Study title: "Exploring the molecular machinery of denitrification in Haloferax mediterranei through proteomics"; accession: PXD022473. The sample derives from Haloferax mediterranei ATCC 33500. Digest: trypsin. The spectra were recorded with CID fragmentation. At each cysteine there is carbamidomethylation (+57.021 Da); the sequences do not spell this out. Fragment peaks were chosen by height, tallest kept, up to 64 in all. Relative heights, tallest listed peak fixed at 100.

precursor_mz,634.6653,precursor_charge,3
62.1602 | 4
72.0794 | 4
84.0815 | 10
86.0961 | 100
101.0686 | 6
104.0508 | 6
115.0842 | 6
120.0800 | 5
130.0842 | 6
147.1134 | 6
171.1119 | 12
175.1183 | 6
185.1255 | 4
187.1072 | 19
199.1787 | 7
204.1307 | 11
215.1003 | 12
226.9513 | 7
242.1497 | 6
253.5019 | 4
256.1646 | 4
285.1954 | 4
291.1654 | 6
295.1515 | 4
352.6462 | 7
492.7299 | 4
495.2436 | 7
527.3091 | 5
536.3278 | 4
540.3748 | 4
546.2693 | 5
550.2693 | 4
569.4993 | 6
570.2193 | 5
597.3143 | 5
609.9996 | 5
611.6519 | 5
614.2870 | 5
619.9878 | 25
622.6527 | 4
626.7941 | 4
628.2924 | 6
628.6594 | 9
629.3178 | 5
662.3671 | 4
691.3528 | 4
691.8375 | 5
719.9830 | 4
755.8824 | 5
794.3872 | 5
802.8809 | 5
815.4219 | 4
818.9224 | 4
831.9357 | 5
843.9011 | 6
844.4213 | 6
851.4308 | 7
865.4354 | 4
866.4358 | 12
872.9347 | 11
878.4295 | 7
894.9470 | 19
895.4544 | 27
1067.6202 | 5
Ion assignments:
* 147.1134 = y1+ +K
* 204.1307 = y2+ +G
* 291.1654 = y3+ +S
* 866.4358 = y16++
* 894.9470 = y17++ +G
* 171.1119 = b2+ +IG
* 242.1497 = b3+ +A
* 755.8824 = b14++
* 878.4295 = b17++ +TSG
* 130.0842 = y1-NH3+
* 187.1072 = y2-NH3+
* 628.6594 = p-H2O+++
* 84.0815 = Imm-K-NH3
* 86.0961 = Imm-L/I
* 120.0800 = Imm-F
* 895.4544 = y17++ isotope
Rank 1: IGAAFDFGTLRPILTSGK with a calcium ion in place of two protons (+37.947 Da); the site is not settled, tentative
Precursor neutral mass: 1900.974 Da